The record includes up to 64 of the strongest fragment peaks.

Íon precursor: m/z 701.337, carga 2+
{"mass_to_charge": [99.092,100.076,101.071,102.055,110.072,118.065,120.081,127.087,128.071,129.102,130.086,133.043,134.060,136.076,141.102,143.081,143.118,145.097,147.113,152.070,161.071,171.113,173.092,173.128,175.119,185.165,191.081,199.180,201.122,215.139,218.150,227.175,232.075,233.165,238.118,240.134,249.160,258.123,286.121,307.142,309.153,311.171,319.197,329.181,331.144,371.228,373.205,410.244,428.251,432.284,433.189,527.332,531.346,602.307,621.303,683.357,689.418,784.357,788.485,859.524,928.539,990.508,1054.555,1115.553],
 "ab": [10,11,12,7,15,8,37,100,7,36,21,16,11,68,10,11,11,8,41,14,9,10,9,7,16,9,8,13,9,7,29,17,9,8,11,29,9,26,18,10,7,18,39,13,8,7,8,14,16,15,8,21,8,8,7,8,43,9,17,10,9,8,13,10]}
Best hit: [Acetyl]-PM[Oxidation]FAIYTNVC[Carbamidomethyl]K
Estimated confidence: very likely
PTMs: acetylation on the N-terminus, oxidation on M2 and carbamidomethylation on C10
Chemical formula: C63H96N14O18S2
Calculated mass: 1400.6468 Da
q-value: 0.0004
Annotated peaks: y(1) 147.113; y(2) 307.142; y(5) 621.303; y(6) 784.357; y(9) 1115.553; y(1)-18 129.102; y(1)-17 130.086; immonium F 120.081; immonium C(cam) 133.043; immonium Y 136.076

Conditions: The origin of the sample is Taeniopygia guttata. The sample: run type: fraction series; extract: RIPA buffer protein extract, SDS-PAGE in-gel tryptic digest. The sample was digested using trypsin. Fragmentation was carried out by HCD, with Q Exactive as the instrument.